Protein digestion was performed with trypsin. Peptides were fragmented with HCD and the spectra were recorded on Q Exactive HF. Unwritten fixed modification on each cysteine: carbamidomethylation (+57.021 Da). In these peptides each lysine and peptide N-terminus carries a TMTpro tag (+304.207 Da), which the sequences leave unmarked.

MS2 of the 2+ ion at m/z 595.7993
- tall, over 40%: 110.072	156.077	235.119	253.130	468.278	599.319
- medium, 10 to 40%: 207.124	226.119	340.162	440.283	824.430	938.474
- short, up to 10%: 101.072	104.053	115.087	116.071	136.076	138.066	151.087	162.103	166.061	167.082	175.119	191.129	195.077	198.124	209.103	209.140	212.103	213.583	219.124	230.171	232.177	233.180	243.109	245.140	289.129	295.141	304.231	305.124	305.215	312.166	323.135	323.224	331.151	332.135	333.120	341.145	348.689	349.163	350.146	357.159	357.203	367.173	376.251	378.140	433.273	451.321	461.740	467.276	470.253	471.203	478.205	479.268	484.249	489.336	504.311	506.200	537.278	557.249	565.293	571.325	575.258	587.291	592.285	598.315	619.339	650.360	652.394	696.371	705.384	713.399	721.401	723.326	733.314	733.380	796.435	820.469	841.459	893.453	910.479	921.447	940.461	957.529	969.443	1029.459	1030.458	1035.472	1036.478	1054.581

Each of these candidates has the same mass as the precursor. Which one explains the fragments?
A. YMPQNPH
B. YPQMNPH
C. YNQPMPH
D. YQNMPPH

A
Compare the matched b and y ions: 10 for A, 7 for B, 5 for C and 5 for D.

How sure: high, 90%
Fragment ions: 101.072 immonium Q, 104.053 immonium M, 110.072 immonium H, 136.076 immonium Y, 138.066 y_1-H2O, 156.077 y_1, 198.124 PQ-CO internal, 212.103 NP internal, 226.119 PQ internal, 235.119 y_2-H2O, 243.109 QN internal, 253.130 y_2, 305.215 whole tag, 340.162 PQN internal, 349.163 y_3-H2O, 350.146 y_3-NH3, 357.159 MPQ internal, 367.173 y_3, 440.283 a_1, 468.278 b_1, 471.203 MPQN internal, 478.205 y_4-NH3, 571.325 a_2, 575.258 y_5-NH3, 587.291 precursor-NH3++, 592.285 y_5, 599.319 b_2, 696.371 b_3, 723.326 y_6, 796.435 a_4, 824.430 b_4, 910.479 a_5, 921.447 b_5-NH3, 938.474 b_5